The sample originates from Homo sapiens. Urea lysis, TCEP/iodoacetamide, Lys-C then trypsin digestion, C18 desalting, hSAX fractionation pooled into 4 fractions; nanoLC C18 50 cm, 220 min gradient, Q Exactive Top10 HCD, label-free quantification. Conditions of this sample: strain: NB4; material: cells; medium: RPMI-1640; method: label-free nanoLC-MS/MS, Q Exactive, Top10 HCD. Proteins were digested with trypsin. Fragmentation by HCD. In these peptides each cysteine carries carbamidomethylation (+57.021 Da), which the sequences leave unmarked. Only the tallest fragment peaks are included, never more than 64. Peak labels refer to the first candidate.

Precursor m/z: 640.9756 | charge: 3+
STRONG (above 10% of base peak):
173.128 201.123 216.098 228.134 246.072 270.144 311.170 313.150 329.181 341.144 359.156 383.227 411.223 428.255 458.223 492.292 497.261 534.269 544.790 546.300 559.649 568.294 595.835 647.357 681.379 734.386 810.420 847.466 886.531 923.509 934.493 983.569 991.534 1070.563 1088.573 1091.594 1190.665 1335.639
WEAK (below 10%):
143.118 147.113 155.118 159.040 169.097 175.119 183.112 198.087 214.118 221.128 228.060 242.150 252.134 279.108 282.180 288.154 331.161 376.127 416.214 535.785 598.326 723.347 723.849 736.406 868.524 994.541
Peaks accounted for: 147.113 y1, 534.269 y5, 647.357 y6, 734.386 y7, 847.466 y8, 934.493 y9, 1088.573 y11, 544.790 y11^2, 1335.639 y13, 159.040 b1, 246.072 b2, 359.156 b3, 458.223 b4, 1070.563 y11-18, 535.785 y11-18^2, 723.347 y14-18^2, 228.060 b2-18, 341.144 b3-18, 331.161 a3, 228.134 AGV internal, 270.144 SLS-18 internal, 288.154 SLS internal, 376.127 QSC internal, 723.849 y14-18^2 13C
Best candidate: [Carbamyl]-DSLVQSCPGSLSLCAGVK
Chance of being right: 0.99
Not ruled out: none
Formula: C78H133N23O29S2
Precursor error: -1.6 ppm
Matched intensity: 40%
Bonds covered: 12 of 17
Source protein: Serine/arginine repetitive matrix protein 2 (SRRM2, Q9UQ35)
Observed mass: 1919.905 Da
Stretches of unproven order: S6-C7, P8-G9, C14-V17